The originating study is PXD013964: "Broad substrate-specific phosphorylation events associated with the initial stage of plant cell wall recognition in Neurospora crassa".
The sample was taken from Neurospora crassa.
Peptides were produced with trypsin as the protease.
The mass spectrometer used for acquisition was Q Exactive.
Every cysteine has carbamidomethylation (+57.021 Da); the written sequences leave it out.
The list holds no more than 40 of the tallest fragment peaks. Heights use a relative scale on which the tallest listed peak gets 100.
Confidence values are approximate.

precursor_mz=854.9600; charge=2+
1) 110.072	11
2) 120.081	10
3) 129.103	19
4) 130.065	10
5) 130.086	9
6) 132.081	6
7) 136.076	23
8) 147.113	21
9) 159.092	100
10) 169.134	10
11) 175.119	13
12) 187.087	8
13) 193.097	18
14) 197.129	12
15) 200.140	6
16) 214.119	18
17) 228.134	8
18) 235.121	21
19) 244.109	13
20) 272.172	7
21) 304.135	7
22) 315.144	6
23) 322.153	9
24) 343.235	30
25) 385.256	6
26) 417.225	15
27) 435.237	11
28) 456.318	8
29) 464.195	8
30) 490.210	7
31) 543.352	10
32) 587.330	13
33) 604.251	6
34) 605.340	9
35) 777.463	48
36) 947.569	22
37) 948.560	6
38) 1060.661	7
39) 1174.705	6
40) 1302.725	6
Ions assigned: 147.113: y1 +K; 343.235: y3 +PV; 456.318: y4 +L; 543.352: y5 +S; 777.463: y7 +PH; 947.569: y9 +GL; 1060.661: y10 +L; 1174.705: y11 +N; 464.195: b4; 129.103: y1-H2O; 130.086: y1-NH3; 193.097: a2; 169.134: internal-PV-CO; 197.129: internal-PV; 200.140: internal-NL-CO; 228.134: internal-NL; 235.121: internal-PH; 244.109: internal-WG; 315.144: internal-WGA; 322.153: internal-PHS; 435.237: internal-LPHS; 110.072: H immonium; 136.076: Y immonium; 159.092: W immonium
Peptide candidates:
* GYWGANLGLPHSLPVK, probability 98%
Molecular formula: C81H121N21O20
Mass error: -2.5 ppm
Explained intensity: 75%
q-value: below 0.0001
From protein: Small ribosomal subunit protein uS5 (NCU06047, Q7S503)
Location: 152-167
Protein's organism: Neurospora crassa
Observed mass: 1707.905 Da
Stretches of unproven order: G1-G4, G8-L9, P10-H11, P14-V15